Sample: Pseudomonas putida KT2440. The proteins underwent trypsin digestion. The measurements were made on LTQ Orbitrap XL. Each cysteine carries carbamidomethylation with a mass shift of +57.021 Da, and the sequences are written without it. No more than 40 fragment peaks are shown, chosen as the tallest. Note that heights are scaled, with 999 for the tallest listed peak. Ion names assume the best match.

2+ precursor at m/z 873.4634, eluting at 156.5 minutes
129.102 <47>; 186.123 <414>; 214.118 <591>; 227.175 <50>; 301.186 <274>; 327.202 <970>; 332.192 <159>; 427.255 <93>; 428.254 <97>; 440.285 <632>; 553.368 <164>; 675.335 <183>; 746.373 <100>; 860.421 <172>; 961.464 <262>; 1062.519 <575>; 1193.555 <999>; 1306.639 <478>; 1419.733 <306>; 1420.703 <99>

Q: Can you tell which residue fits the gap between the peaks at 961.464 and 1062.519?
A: The peaks are 101.055 apart, matching threonine (T) with residue mass 101.048.

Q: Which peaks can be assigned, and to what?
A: 675.335 y7, 746.373 y8, 860.421 y9, 961.464 y10, 1062.519 y11, 1193.555 y12, 1306.639 y13, 1419.733 y14, 214.118 b2, 327.202 b3, 440.285 b4, 553.368 b5, 186.123 a2, 227.175 internal IL

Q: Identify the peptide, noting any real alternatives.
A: NVILIMTTNAGAETAAR - 99%

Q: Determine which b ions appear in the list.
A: b2, b3, b4 and b5.

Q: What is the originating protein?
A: ATP-dependent serine protease (clpA, Q88FS5), residues 602 to 618.